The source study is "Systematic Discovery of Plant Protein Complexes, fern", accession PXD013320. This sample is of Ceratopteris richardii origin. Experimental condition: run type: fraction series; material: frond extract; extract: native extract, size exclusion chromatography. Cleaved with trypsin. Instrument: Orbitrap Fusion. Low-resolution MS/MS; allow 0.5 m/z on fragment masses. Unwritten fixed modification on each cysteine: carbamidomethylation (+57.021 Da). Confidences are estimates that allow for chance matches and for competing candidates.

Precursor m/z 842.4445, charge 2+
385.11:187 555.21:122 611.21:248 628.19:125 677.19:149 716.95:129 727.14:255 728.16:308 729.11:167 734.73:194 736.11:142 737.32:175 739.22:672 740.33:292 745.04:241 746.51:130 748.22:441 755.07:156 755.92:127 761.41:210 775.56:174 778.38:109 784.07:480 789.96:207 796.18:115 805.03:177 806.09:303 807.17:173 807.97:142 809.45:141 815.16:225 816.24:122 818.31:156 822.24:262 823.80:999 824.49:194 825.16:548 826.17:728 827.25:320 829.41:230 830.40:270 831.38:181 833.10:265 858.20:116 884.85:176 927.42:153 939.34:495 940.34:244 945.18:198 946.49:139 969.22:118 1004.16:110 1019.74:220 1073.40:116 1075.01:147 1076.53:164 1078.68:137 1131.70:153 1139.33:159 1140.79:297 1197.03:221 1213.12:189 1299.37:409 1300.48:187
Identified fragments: 385.11 -> y4+, 611.21 -> y6+, 628.19 -> b6-H2O+, 727.14 -> b7-H2O+, 728.16 -> y14++ or b7-NH3+, 739.22 -> y7+, 740.33 -> y7+ 13C, 745.04 -> b7+, 748.22 -> b14++, 826.17 -> y8+, 827.25 -> y8+ 13C, 833.10 -> prec-H2O++, 858.20 -> b8+, 939.34 -> y9+, 940.34 -> y9+ 13C, 945.18 -> b9+, 1073.40 -> b10+, 1299.37 -> b12+, 1300.48 -> b12+ 13C
Peptide: VEENSSVLSKPEPVAV, 99%
Chemical formula: C73H122N18O27; Theoretical neutral mass: 1682.8727 Da; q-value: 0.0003; Order not shown by the fragments: V1-V7, P11-E12, P13-V14, A15-V16